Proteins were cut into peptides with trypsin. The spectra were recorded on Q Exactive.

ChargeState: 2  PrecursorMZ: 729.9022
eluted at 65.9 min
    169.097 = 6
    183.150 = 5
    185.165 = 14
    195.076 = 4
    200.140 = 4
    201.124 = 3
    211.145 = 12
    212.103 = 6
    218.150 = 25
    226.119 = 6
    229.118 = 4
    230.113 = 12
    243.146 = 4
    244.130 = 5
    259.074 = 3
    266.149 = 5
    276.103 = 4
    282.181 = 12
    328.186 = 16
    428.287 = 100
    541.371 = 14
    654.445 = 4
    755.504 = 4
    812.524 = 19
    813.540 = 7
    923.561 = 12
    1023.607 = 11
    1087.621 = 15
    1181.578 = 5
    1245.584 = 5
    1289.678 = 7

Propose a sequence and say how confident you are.
* AATQM[Oxidation]QGTILPLAK: 0.99

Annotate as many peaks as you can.
218.15  y2
428.29  y4
541.37  y5
755.50  y7
812.52  y8
1087.62  y10
244.13  b3
200.14  y2-H2O
201.12  y2-NH3
923.56  y9-NH3
226.12  b3-H2O
183.15  int LP-CO
211.15  int LP
212.10  int TQ-H2O
230.11  int TQ
276.10  int QM[Oxidation]
282.18  int PLA

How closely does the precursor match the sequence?
The calculated value is m/z 729.9029, and the resulting error is -0.9 ppm.

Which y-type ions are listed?
y2, y4, y5, y7, y8 and y10.

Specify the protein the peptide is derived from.
60S ribosomal protein L13 (RL13e, B8C0K6, Thalassiosira pseudonana), residues 151 to 164.

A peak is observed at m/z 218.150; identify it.
m/z 218.150 is labelled y2, which refers to the last 2 residues (AK), charge 1+.